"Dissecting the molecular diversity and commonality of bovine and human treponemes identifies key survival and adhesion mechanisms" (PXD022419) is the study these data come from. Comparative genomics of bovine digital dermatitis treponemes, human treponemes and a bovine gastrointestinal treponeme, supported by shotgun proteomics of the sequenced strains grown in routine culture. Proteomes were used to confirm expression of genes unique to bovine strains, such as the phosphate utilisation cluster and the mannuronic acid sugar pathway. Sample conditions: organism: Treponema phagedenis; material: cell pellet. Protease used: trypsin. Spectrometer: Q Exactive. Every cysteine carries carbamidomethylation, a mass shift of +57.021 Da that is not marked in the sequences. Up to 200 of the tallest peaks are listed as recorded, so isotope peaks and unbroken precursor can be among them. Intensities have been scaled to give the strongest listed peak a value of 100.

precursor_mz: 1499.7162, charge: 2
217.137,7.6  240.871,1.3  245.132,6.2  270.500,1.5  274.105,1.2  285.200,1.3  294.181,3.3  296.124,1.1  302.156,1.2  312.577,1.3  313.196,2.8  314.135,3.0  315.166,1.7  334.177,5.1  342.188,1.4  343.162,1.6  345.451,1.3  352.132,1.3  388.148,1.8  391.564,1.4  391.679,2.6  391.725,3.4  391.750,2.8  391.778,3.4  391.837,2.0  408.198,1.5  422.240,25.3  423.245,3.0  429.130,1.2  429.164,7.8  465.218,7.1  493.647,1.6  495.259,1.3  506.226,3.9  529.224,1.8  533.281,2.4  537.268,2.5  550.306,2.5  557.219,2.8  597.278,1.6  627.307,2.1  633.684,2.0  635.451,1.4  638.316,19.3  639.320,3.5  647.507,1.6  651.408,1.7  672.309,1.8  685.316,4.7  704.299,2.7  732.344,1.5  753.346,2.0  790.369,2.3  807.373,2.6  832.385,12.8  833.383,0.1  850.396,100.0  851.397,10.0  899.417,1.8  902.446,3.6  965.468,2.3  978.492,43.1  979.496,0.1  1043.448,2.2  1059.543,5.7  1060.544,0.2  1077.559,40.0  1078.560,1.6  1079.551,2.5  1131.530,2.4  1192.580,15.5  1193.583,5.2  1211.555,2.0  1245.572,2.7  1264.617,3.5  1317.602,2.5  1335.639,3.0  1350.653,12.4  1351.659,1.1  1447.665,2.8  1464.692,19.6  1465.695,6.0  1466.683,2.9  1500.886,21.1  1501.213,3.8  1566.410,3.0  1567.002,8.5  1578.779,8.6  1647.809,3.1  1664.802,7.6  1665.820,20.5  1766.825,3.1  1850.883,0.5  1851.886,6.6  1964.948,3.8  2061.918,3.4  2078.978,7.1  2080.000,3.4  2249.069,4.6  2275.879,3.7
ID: MLYGLGDGLNNWSINSADVKPDTDGAFK
Confidence in the match: 99%
Mods: none; Calculated mass: 2997.4178 Da; Bonds covered: 21 of 27; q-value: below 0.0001
Fragment matches: [(294.181, "y2 +FK"), (422.240, "y4 +GA"), (537.268, "y5 +D"), (638.316, "y6 +T"), (753.346, "y7 +D"), (850.396, "y8 +P"), (978.492, "y9 +K"), (1077.559, "y10 +V"), (1192.580, "y11 +D"), (1350.653, "y13 +SA"), (1464.692, "y14 +N"), (1664.802, "y16 +SI"), (1850.883, "y17 +W"), (1964.948, "y18 +N"), (2078.978, "y19 +N"), (2249.069, "y21 +GL"), (245.132, "b2 +ML"), (408.198, "b3 +Y"), (465.218, "b4 +G"), (807.373, "b8"), (1317.602, "b25^2"), (832.385, "y8-H2O"), (1059.543, "y10-H2O"), (1447.665, "y14-NH3"), (732.344, "b7-H2O"), (902.446, "b9-H2O"), (217.137, "a2"), (274.105, "SAD internal"), (296.124, "PDT-H2O internal"), (314.135, "PDT internal"), (315.166, "SIN internal"), (334.177, "LYG internal"), (343.162, "GLGD internal"), (388.148, "NSAD internal"), (429.164, "PDTD internal"), (557.219, "PDTDGA internal"), (423.245, "y4 isotope"), (639.320, "y6 isotope"), (833.383, "y8-H2O isotope"), (851.397, "y8 isotope"), (979.496, "y9 isotope"), (1060.544, "y10-H2O isotope"), (1078.560, "y10 isotope"), (1193.583, "y11 isotope"), (1351.659, "y13 isotope"), (1465.695, "y14 isotope")]